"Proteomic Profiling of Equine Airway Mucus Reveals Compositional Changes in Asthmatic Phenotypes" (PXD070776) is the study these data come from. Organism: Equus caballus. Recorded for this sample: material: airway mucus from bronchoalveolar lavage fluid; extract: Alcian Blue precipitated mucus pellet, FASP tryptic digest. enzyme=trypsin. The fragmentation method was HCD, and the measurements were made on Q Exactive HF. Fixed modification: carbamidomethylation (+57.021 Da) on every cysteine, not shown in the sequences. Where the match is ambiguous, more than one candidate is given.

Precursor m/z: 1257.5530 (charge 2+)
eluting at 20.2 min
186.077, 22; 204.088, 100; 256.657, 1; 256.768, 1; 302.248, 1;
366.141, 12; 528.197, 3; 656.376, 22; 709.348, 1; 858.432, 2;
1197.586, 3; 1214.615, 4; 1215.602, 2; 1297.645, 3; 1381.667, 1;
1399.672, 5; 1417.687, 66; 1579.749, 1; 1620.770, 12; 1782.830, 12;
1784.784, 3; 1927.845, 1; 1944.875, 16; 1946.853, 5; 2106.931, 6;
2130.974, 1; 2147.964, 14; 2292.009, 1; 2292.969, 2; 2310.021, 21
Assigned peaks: y6 at 656.376 | y8 +SD at 858.432 | HexNAc-H2O oxonium at 186.077 | HexNAc oxonium at 204.088 | HexHexNAc oxonium at 366.141 | Hex2HexNAc oxonium at 528.197 | Y1 2+ at 709.348 | Y0 at 1214.615 | Y1 at 1417.687 | Y2 at 1620.770 | Y3 at 1782.830 | Y4 at 1944.875 | Y5 at 2106.931
Peptide: ENISDPTSPVR with an N-glycan of about 1298 Da, composition not settled, taking the precursor as the M+1 isotope peak
P(correct): 90%
Not ruled out: nothing close